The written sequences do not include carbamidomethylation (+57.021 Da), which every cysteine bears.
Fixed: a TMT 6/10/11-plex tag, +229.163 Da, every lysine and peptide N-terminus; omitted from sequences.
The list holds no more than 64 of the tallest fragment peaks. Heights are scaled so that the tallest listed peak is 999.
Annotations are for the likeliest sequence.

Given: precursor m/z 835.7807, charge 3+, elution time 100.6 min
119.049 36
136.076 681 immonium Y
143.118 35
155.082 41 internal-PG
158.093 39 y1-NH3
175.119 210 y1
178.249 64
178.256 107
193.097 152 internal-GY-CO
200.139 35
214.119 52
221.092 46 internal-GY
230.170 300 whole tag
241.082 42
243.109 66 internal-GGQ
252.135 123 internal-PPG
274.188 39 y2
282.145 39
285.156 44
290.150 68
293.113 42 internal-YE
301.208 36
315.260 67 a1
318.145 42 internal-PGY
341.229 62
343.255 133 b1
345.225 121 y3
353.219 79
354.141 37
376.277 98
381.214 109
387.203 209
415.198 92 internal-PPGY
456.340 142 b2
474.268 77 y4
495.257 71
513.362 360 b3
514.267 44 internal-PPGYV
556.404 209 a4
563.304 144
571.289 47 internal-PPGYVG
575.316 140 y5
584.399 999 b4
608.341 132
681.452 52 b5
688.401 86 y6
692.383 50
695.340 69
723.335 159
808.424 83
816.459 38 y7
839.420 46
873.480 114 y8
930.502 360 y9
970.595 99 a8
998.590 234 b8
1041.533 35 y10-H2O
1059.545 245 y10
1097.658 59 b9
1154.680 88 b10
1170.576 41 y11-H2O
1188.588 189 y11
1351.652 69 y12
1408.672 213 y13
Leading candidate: LIGAPPGYVGYEEGGQLTEAVR 99%
Mods: only the fixed ones
Calculated monoisotopic mass: 2504.3114 Da

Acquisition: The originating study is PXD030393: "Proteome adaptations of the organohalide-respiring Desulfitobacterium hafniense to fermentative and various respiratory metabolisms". The material is from Desulfitobacterium hafniense DCB-2. The proteins underwent trypsin digestion. Measured on Orbitrap Fusion Lumos (HCD).